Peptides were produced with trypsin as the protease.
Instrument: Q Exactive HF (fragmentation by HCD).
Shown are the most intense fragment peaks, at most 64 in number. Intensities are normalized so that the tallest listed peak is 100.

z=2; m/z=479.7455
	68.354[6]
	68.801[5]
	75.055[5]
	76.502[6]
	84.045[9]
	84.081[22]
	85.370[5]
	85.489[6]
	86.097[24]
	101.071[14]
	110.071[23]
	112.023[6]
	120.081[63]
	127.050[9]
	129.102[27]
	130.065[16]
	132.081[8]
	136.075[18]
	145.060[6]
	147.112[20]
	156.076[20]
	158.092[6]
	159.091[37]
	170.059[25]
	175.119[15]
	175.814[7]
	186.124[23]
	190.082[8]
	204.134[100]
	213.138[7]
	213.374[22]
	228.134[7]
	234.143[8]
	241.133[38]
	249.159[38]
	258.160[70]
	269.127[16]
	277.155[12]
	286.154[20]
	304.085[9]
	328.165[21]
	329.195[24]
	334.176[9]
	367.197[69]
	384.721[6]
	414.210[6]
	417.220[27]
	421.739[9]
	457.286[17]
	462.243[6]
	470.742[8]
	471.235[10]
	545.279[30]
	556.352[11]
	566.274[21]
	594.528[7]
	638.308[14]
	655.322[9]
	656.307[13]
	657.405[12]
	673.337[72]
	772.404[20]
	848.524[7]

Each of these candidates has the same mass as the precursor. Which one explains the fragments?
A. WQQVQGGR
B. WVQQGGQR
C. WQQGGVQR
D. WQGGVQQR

WVQQGGQR, choice B.

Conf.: confident, 99%
Annotation: immonium Q-NH3 84.05, immonium Q 101.07, y1-NH3 158.09, immonium W 159.09, y1 175.12, a2 258.16, b2 286.15, b3 414.21, y4 417.22, precursor-H2O 2+ 470.74, precursor-NH3 2+ 471.24, y5 545.28, b6-H2O 638.31, b6 656.31, y6 673.34, y7 772.40